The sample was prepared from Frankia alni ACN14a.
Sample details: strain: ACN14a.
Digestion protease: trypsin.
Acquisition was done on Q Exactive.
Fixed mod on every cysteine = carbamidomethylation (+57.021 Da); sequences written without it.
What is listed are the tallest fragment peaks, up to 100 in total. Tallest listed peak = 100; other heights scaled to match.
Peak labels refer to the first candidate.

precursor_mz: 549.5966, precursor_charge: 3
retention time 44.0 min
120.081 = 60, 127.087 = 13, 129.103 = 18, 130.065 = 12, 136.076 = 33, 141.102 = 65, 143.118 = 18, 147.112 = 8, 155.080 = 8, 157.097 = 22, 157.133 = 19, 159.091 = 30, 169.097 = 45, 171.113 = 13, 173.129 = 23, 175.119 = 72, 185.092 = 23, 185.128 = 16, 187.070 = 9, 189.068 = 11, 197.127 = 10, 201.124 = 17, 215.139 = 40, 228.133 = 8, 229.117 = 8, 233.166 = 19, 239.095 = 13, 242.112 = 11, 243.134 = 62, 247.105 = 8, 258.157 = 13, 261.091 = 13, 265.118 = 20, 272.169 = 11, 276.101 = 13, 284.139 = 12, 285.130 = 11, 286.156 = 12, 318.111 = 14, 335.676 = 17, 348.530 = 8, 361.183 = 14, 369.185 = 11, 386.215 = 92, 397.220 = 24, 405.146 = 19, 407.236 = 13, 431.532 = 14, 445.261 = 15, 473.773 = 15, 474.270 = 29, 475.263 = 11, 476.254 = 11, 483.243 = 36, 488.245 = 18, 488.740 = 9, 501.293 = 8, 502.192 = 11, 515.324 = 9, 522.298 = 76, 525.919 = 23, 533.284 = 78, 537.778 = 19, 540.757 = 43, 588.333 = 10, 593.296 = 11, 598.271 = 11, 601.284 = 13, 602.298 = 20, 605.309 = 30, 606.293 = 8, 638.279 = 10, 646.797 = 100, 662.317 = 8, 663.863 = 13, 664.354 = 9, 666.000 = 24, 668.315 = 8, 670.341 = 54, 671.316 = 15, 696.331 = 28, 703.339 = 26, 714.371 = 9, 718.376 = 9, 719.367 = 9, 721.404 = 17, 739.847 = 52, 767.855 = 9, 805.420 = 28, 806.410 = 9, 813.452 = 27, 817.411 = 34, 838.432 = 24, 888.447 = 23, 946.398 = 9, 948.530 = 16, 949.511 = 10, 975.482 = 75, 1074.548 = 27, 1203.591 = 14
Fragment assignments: 175.119: y1 +R, 386.215: y3 +PN, 533.284: y4 +F, 670.341: y5 +H, 335.676: y5++, 817.411: y6 +F, 888.447: y7 +A, 975.482: y8 +S, 488.245: y8++, 1074.548: y9 +V, 537.778: y9++, 1203.591: y10 +E, 602.298: y10++, 696.331: y12++ +GM, 739.847: y13++ +S, 525.919: y14+++ +P, 169.097: b2 +AP, 369.185: y3-NH3, 593.296: y10-H2O++, 141.102: a2, 228.133: a3, 242.112: int(PSG), 276.101: int(SGM), 318.111: int(GME), 405.146: int(SGME), 120.081: immonium F
Plausible peptides:
#1 APSGMEVSAFHFPNR (prob. 99%)
Elemental formula: C73H107N21O21S | Matched intensity: 40% | From protein: Uncharacterized protein (FRAAL1216, Q0RRE2) | Position in protein: 304-318 | Taxon: Frankia alni